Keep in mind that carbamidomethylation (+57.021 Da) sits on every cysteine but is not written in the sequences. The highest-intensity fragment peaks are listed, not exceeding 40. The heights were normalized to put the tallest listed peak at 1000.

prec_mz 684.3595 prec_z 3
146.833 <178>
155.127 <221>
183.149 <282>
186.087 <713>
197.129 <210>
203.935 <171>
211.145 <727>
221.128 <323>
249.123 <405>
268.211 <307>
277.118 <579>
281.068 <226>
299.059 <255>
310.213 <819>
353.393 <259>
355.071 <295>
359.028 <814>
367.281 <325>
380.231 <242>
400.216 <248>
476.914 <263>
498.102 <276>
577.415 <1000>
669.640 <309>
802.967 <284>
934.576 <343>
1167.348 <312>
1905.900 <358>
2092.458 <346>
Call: ANITFEYMFEEVPIVIK[+8.0142]
Certainty: 0.90
Other possibilities: -
Modified residues: a heavy SILAC label on K17
Elemental formula: C91[13C]6H147N17[15N]2O27S
Monoisotopic mass: 2050.0577 Da
Bonds covered: 7 of 16
Source protein: Eukaryotic translation initiation factor 3 subunit H (EIF3H, O15372)
Organism: Homo sapiens
Precursor neutral mass: 2050.057 Da
Order taken from the database: A1-N2, I3-T4, F5-F9, E10-V12, P13-I14
Peaks accounted for:
155.13 y1
186.09 b2
268.21 y2
310.21 internal VPI
367.28 y3
400.22 b4
577.42 y5
934.58 y8

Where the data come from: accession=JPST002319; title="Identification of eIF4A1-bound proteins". The specimen is from Homo sapiens. Experimental condition: strain: HEK293; material: cells; extract: streptavidin pulldown; silac mix: light naive cells vs heavy SBP-tagged eIF4A1-expressing cells. Cleaved with trypsin. The peptides were measured on Q Exactive.